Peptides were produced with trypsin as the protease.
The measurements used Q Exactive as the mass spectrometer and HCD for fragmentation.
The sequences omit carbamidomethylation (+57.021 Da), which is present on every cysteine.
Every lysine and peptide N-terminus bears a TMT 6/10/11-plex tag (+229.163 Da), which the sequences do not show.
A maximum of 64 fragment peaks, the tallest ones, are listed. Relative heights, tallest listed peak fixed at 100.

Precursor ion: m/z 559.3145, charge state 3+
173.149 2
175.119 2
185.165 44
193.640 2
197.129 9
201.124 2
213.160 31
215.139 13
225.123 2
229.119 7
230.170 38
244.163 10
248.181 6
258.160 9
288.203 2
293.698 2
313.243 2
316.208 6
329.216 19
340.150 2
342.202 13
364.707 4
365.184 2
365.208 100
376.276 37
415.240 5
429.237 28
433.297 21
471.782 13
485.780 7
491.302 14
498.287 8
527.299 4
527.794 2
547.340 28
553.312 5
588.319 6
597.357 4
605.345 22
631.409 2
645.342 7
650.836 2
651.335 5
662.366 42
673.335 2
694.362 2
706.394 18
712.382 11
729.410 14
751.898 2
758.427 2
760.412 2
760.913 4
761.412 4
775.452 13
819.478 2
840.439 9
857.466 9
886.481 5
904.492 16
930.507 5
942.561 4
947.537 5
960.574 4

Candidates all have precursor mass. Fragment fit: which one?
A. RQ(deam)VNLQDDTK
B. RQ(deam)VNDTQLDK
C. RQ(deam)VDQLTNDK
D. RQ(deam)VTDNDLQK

C.

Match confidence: 0.99
Fragment assignments: 193.640 (b1 2+) | 197.129 (LT-H2O internal) | 201.124 (Q(deam)V-CO internal) | 215.139 (LT internal) | 229.119 (Q(deam)V internal) | 230.170 (intact tag) | 258.160 (b2 2+) | 365.208 (b4 2+) | 376.276 (y1) | 429.237 (b5 2+) | 485.780 (b6 2+) | 491.302 (y2) | 498.287 (b2-NH3) | 527.299 (b7-H2O 2+) | 527.794 (b7-NH3 2+) | 553.312 (p-H2O 3+) | 588.319 (y3-NH3) | 597.357 (b3-NH3) | 605.345 (y3) | 650.836 (b9 2+) | 706.394 (y4) | 712.382 (b4-NH3) | 729.410 (b4) | 819.478 (y5) | 840.439 (b5-NH3) | 857.466 (b5) | 930.507 (y6-NH3) | 947.537 (y6)